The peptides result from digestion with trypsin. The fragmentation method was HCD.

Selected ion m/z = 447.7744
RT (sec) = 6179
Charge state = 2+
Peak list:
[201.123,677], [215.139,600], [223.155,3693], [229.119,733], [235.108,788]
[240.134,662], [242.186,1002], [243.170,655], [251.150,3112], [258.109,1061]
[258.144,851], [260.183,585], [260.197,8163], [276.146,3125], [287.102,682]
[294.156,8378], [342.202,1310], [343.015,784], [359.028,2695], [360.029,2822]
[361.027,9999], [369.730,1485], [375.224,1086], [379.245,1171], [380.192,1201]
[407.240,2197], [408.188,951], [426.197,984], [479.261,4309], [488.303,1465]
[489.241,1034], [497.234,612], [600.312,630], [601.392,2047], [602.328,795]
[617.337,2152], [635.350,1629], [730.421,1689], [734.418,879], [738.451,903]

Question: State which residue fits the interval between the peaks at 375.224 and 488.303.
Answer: The difference is 113.079, which corresponds to leucine or isoleucine (L/I), residue mass 113.084.

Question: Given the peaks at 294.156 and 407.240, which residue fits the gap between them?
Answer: The two peaks differ by 113.084; this matches leucine or isoleucine (L/I), residue mass 113.084.

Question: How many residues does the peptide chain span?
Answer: Length: 8 residues.

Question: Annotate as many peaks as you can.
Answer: {"201.123": "int. ID-CO", "223.155": "int. HI-CO", "229.119": "int. ID", "242.186": "y2-H2O", "243.170": "y2-NH3", "251.150": "int. HI", "260.197": "y2", "276.146": "b3-H2O", "294.156": "b3", "342.202": "int. IID", "369.730": "y6^2", "375.224": "y3", "379.245": "a4", "407.240": "b4", "479.261": "int. HIID", "488.303": "y4", "601.392": "y5", "617.337": "b6-H2O", "635.350": "b6", "730.421": "b7-H2O", "738.451": "y6"}

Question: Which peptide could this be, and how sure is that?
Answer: GVHIIDLK (almost certain)

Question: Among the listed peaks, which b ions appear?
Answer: b3, b4 and b6.